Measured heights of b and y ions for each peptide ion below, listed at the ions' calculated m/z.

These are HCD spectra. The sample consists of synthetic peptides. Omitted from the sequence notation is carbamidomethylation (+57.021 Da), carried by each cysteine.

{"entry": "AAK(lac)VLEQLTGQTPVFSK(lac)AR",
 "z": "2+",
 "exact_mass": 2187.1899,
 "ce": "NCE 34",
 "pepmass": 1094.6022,
 "MZ": [143.081, 175.119, 246.156, 343.198, 442.266, 446.272, 533.304, 553.304, 555.350, 680.373, 684.393, 812.451, 876.494, 925.535, 977.541, 1105.600, 1162.621, 1263.669, 1376.753, 1504.812, 1633.854, 1746.938],
 "h": [27, 129, 79, 1000, 246, 49, 169, 20, 102, 136, 73, 44, 413, 74, 221, 74, 386, 407, 144, 112, 49, 40],
 "label": ["b2", "y1", "y2", "b3", "b4", "y3", "y4", "y9²⁺", "b5", "y5", "b6", "b7", "y7", "b8", "y8", "y9", "y10", "y11", "y12", "y13", "y14", "y15"]}

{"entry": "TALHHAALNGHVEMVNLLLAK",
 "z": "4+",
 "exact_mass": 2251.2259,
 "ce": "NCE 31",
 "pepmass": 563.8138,
 "MZ": [147.113, 166.121, 173.092, 218.150, 222.663, 280.651, 286.176, 316.169, 331.234, 336.226, 351.688, 375.197, 423.235, 444.318, 451.234, 465.251, 493.762, 541.308, 557.402, 560.294, 562.291, 611.826, 631.331, 633.866, 641.340, 656.360, 671.445, 676.347, 719.398, 741.867, 770.513, 775.940, 791.401, 811.458, 815.452, 846.977, 848.423, 901.554, 904.965, 915.506, 929.495, 986.517, 1030.597, 1123.576, 1129.665, 1266.724],
 "h": [961, 18, 1000, 841, 10, 47, 18, 276, 720, 58, 203, 143, 231, 393, 307, 43, 16, 115, 120, 324, 427, 65, 279, 55, 419, 333, 277, 313, 273, 129, 121, 24, 163, 89, 91, 174, 64, 236, 71, 139, 29, 70, 295, 14, 66, 35],
 "label": ["y1", "y3²⁺", "b2", "y2", "y4²⁺", "b5²⁺", "b3", "b6²⁺", "y3", "y6²⁺", "b7²⁺", "b11³⁺", "b4", "y4", "b13³⁺", "b9²⁺", "b10²⁺", "y15³⁺", "y5", "b5", "b11²⁺", "b12²⁺", "b6", "y11²⁺", "b18³⁺", "y18³⁺", "y6", "b13²⁺", "y13²⁺", "b14²⁺", "y7", "y14²⁺", "b15²⁺", "y15²⁺", "b8", "y16²⁺", "b16²⁺", "y8", "b17²⁺", "y17²⁺", "b9", "b10", "y9", "b11", "y10", "y11"]}

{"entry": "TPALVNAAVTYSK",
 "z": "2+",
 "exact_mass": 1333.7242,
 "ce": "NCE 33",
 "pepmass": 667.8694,
 "MZ": [147.113, 199.108, 234.145, 270.145, 383.229, 397.208, 482.297, 533.301],
 "h": [626, 137, 1000, 89, 112, 65, 54, 397],
 "label": ["y1", "b2", "y2", "b3", "b4", "y3", "b5", "y10²⁺"]}

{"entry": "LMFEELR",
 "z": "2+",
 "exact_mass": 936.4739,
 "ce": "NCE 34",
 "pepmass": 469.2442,
 "MZ": [175.119, 245.132, 288.203, 347.182, 417.246, 546.288, 693.357, 824.397],
 "h": [133, 69, 221, 10, 135, 206, 1000, 319],
 "label": ["y1", "b2", "y2", "y5²⁺", "y3", "y4", "y5", "y6"]}

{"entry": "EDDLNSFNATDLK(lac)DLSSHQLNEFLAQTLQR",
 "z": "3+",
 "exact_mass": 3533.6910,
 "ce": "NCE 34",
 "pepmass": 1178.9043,
 "MZ": [175.119, 245.077, 303.178, 360.104, 416.262, 473.188, 517.309, 645.368, 674.263, 716.405, 799.426, 829.489, 842.942, 886.458, 943.000, 976.557, 1000.513, 1100.572, 1105.600, 1157.114, 1214.627, 1219.643, 1265.151, 1300.669, 1332.727, 1357.691, 1431.225, 1460.786, 1474.741, 1531.763, 1597.844, 1684.877, 1771.909, 1884.993],
 "h": [461, 128, 207, 915, 190, 146, 424, 414, 81, 899, 139, 599, 54, 99, 173, 664, 188, 243, 473, 266, 197, 1000, 248, 206, 992, 174, 101, 848, 151, 60, 422, 363, 443, 158],
 "label": ["y1", "b2", "y2", "b3", "y3", "b4", "y4", "y5", "b6", "y6", "y13²⁺", "y7", "y14²⁺", "y15²⁺", "y16²⁺", "y8", "y17²⁺", "y18²⁺", "y9", "y19²⁺", "y20²⁺", "y10", "y21²⁺", "y22²⁺", "y11", "y23²⁺", "y24²⁺", "y12", "y25²⁺", "y26²⁺", "y13", "y14", "y15", "y16"]}

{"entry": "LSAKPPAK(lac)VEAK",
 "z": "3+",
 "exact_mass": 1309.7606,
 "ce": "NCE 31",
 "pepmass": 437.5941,
 "MZ": [147.113, 201.123, 218.150, 223.634, 249.158, 272.160, 297.684, 323.692, 347.193, 407.737, 433.261, 446.261, 456.263, 497.308, 520.311, 555.830, 594.361, 599.346, 646.377, 665.398, 717.414, 814.467, 865.514, 911.520, 1039.615],
 "h": [129, 232, 187, 3, 8, 26, 17, 3, 36, 35, 9, 74, 988, 21, 146, 41, 5, 314, 15, 7, 35, 203, 17, 1000, 9],
 "label": ["y1", "b2", "y2", "y4²⁺", "b5²⁺", "b3", "b6²⁺", "y5²⁺", "y3", "y7²⁺", "b8²⁺", "y4", "y8²⁺", "b5", "y9²⁺", "y10²⁺", "b6", "y11²⁺", "y5", "b7", "y6", "y7", "b8", "y8", "y9"]}

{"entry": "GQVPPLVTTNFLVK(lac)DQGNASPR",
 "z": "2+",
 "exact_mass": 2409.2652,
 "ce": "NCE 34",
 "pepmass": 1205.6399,
 "MZ": [175.119, 186.087, 272.172, 285.156, 359.204, 382.208, 430.241, 544.284, 592.345, 601.305, 691.414, 729.364, 844.391, 1044.507, 1063.566, 1143.575, 1256.659, 1403.728, 1517.771, 1618.818, 1719.866, 1818.934],
 "h": [247, 663, 194, 81, 135, 44, 108, 53, 207, 145, 123, 813, 255, 531, 1000, 316, 385, 250, 188, 234, 661, 202],
 "label": ["y1", "b2", "y2", "b3", "y3", "b4", "y4", "y5", "b6", "y6", "b7", "y7", "y8", "y9", "y19²⁺", "y10", "y11", "y12", "y13", "y14", "y15", "y16"]}

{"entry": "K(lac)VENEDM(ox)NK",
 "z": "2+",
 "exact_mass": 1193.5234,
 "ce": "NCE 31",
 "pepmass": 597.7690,
 "MZ": [147.113, 261.156, 300.192, 394.177, 408.191, 429.234, 523.218, 652.261, 766.304, 787.347, 895.346, 994.415],
 "h": [360, 134, 415, 112, 214, 124, 106, 77, 306, 18, 1000, 349],
 "label": ["y1", "y2", "b2", "b6²⁺", "y3", "b3", "y4", "y5", "y6", "b6", "y7", "y8"]}

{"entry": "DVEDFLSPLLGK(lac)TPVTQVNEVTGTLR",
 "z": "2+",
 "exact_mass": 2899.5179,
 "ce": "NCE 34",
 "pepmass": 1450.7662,
 "MZ": [175.119, 215.103, 288.203, 344.145, 446.272, 459.172, 547.320, 606.241, 646.388, 719.325, 775.431, 806.357, 889.474, 988.542, 1116.601, 1217.648, 1413.770, 1514.817, 1771.955, 1885.039],
 "h": [86, 188, 85, 95, 144, 327, 170, 167, 109, 92, 109, 93, 189, 104, 124, 252, 1000, 326, 404, 95],
 "label": ["y1", "b2", "y2", "b3", "y4", "b4", "y5", "b5", "y6", "b6", "y7", "b7", "y8", "y9", "y10", "y11", "y13", "y14", "y16", "y17"]}

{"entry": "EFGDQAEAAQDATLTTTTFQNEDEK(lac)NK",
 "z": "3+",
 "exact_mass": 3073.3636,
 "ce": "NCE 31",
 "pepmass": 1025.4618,
 "MZ": [147.113, 261.156, 277.118, 334.140, 449.167, 461.272, 474.717, 538.746, 577.225, 590.314, 648.262, 705.341, 777.305, 834.384, 848.342, 919.379, 948.427, 1047.438, 1076.485, 1078.503, 1162.465, 1223.554, 1233.502, 1324.602, 1334.550, 1425.649, 1447.634, 1464.636, 1526.697, 1627.745],
 "h": [483, 731, 82, 155, 21, 334, 105, 149, 237, 204, 519, 276, 317, 712, 645, 317, 1000, 130, 658, 122, 46, 607, 107, 344, 97, 280, 147, 82, 172, 283],
 "label": ["y1", "y2", "b2", "b3", "b4", "y3", "y7²⁺", "y8²⁺", "b5", "y4", "b6", "y5", "b7", "y6", "b8", "b9", "y7", "b10", "y8", "y18²⁺", "b11", "y9", "b12", "y10", "b13", "y11", "b14", "b26²⁺", "y12", "y13"]}

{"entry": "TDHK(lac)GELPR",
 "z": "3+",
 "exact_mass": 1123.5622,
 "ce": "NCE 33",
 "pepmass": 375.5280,
 "MZ": [136.589, 175.119, 272.172, 354.141, 370.664, 385.256, 454.751, 512.265, 514.298, 554.257, 571.320, 611.278, 740.321, 771.436],
 "h": [50, 695, 1000, 126, 16, 338, 93, 32, 89, 43, 416, 100, 106, 333],
 "label": ["y2²⁺", "y1", "y2", "b3", "b6²⁺", "y3", "y7²⁺", "y8²⁺", "y4", "b4", "y5", "b5", "b6", "y6"]}

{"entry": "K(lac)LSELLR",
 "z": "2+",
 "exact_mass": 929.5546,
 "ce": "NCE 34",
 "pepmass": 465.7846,
 "MZ": [175.119, 288.203, 314.207, 401.239, 401.287, 530.282, 530.330, 617.362, 730.446],
 "h": [145, 37, 49, 25, 101, 6, 75, 1000, 390],
 "label": ["y1", "y2", "b2", "b3", "y3", "b4", "y4", "y5", "y6"]}

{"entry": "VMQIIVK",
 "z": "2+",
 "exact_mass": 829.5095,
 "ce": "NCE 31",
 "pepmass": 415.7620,
 "MZ": [147.113, 231.116, 246.181, 300.708, 359.175, 359.265, 366.228, 472.259, 472.349, 585.343, 600.408, 684.411, 731.448],
 "h": [498, 247, 323, 4, 128, 252, 59, 131, 285, 99, 1000, 9, 947],
 "label": ["y1", "b2", "y2", "y5²⁺", "b3", "y3", "y6²⁺", "b4", "y4", "b5", "y5", "b6", "y6"]}

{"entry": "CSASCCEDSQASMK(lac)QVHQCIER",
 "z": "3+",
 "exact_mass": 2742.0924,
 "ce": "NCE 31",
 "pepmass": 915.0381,
 "MZ": [175.119, 304.162, 319.107, 417.246, 421.701, 705.335, 842.394, 1213.004, 1292.038],
 "h": [1000, 459, 50, 359, 17, 27, 14, 8, 123],
 "label": ["y1", "y2", "b3", "y3", "y6²⁺", "y5", "y6", "y19²⁺", "y21²⁺"]}